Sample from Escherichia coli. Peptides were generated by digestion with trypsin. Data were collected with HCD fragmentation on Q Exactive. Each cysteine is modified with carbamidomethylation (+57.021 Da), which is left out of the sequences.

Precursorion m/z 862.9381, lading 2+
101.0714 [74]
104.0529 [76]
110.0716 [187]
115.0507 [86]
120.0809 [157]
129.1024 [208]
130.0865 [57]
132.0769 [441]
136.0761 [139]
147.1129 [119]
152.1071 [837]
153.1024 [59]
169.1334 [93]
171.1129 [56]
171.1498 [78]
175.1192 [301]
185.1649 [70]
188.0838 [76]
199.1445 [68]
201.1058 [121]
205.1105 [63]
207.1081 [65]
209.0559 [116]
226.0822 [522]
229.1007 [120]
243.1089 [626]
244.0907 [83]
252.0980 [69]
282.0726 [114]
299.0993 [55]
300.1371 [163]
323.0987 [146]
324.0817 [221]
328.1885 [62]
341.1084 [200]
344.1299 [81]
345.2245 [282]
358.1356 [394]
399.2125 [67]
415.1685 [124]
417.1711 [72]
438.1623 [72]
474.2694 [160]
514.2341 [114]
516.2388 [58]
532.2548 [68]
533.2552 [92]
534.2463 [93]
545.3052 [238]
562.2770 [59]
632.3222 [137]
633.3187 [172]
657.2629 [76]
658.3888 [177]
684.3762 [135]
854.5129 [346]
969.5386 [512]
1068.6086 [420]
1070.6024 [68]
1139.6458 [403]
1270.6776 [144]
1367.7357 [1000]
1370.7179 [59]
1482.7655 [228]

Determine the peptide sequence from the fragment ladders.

The precursor at m/z 862.9381, charge 2+, has a neutral mass of 1723.862 Da.

y ladder, read from the C-terminal end, beginning with water plus a proton (19.018):
y1 175.1192: +156.1014 = R
y3 345.2245: +170.1053 = possibly A + V, or G + L/I
y4 474.2694: +129.0449 = E
y5 545.3052: +71.0358 = A
y6 658.3888: +113.0836 = L/I
y? 854.5129: +196.1241 = possibly P + V
y? 969.5386: +115.0257 = D
y? 1068.6086: +99.0700 = V
y? 1139.6458: +71.0372 = A
y? 1270.6776: +131.0318 = M
y? 1367.7357: +97.0581 = P
y? 1482.7655: +115.0298 = D
Subtract the last y ion from the whole peptide (MH+): 242.10 = possibly N + Q

b ladder from the N-terminus, baseline proton = 1.007:
b2 243.1089: +242.1016 = possibly N + Q
b3 358.1356: +115.0267 = D
b? 657.2629: +299.1273 = residues left unassigned

These singly charged ions give only part of the sequence: {242.1016}DPMAVD{196.1241}LAE{170.1053}R. L stands for leucine or isoleucine, which have the same mass.

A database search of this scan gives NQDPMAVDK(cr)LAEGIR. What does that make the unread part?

242.1016 Da is NQ, whose residues add up to 242.102.
196.1241 Da is K(cr), whose residues add up to 196.121.
170.1053 Da is GI, whose residues add up to 170.106.
Its calculated mass is 1723.856 Da, and the precursor gives 1723.862.

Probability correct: 90%
Assignments:
- 101.0714: imm(Q)
- 104.0529: imm(M)
- 171.1129: int(AV)
- 175.1192: y1+
- 201.1058: int(PM-CO)
- 226.0822: b2-NH3+
- 229.1007: int(PM)
- 243.1089: b2+
- 300.1371: int(PMA)
- 341.1084: b3-NH3+
- 344.1299: int(DPM)
- 345.2245: y3+
- 358.1356: b3+
- 415.1685: int(DPMA)
- 438.1623: b4-NH3+
- 474.2694: y4+
- 514.2341: int(PMAVD)
- 534.2463: b9++
- 545.3052: y5+
- 657.2629: b6+
- 658.3888: y6+
- 684.3762: y12++
- 854.5129: y7+
- 969.5386: y8+
- 1068.6086: y9+
- 1139.6458: y10+
- 1270.6776: y11+
- 1367.7357: y12+
- 1482.7655: y13+